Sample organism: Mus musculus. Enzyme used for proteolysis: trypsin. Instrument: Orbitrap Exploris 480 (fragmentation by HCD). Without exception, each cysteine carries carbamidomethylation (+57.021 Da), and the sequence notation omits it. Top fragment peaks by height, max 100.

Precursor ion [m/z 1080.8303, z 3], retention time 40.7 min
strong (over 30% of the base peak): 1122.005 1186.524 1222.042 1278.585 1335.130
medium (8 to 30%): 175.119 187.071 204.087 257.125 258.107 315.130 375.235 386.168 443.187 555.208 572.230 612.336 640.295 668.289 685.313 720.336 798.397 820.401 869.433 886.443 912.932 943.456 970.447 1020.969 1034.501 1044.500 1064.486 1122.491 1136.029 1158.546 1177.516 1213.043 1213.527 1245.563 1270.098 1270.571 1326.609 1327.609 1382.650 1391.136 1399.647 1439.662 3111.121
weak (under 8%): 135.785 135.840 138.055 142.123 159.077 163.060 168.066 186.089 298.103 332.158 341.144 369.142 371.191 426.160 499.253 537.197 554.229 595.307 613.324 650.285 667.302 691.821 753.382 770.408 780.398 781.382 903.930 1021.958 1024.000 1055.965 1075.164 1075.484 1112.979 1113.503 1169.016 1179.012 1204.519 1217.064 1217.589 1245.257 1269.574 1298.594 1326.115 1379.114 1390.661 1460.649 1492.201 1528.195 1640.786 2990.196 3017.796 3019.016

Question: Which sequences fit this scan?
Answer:
- GEAGQELLAEDSTDGQSLGHSNTGPGNQDSLR: high

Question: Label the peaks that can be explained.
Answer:
- a2+, 159.077
- y1+, 175.119
- int GQ, 186.089
- b2+, 187.071
- int AGQ, 257.125
- b3+, 258.107
- b4+, 315.130
- int QEL, 371.191
- y3+, 375.235
- int EAGQ, 386.168
- b5-NH3+, 426.160
- b5+, 443.187
- b6-H2O+, 554.229
- b6-NH3+, 555.208
- b6+, 572.230
- b7-H2O+, 667.302
- b7-NH3+, 668.289
- b7+, 685.313
- y13++, 691.821
- y14++, 720.336
- a8+, 770.408
- b8-H2O+, 780.398
- b8-NH3+, 781.382
- b8+, 798.397
- y16++, 820.401
- b9+, 869.433
- y8+, 886.443
- y18-H2O++, 903.930
- y18++, 912.932
- y9+, 943.456
- y19++, 970.447
- y20++, 1020.969
- y10+, 1044.500
- y21-NH3++, 1055.965
- y21++, 1064.486
- prec-NH3+++, 1075.164
- y22-H2O++, 1112.979
- b11+, 1113.503
- y22++, 1122.005
- y11+, 1158.546
- b24-H2O++, 1169.016
- y23-H2O++, 1177.516
- y23++, 1186.524
- y24-H2O++, 1213.043
- y24-NH3++, 1213.527
- y24++, 1222.042
- y12+, 1245.563
- y25-H2O++, 1269.574
- y25++, 1278.585
- y26-H2O++, 1326.115
- y26-NH3++, 1326.609
- y26++, 1335.130
- y13+, 1382.650
- y27-H2O++, 1390.661
- y27-NH3++, 1391.136
- y27++, 1399.647
- y14+, 1439.662
- y29++, 1492.201

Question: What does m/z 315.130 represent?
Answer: Ion b4+ is the peak at m/z 315.130: the first 4 residues (GEAG), charge 1+.

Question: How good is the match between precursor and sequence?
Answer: Error in ppm: +3.9 (calculated m/z 1080.8260).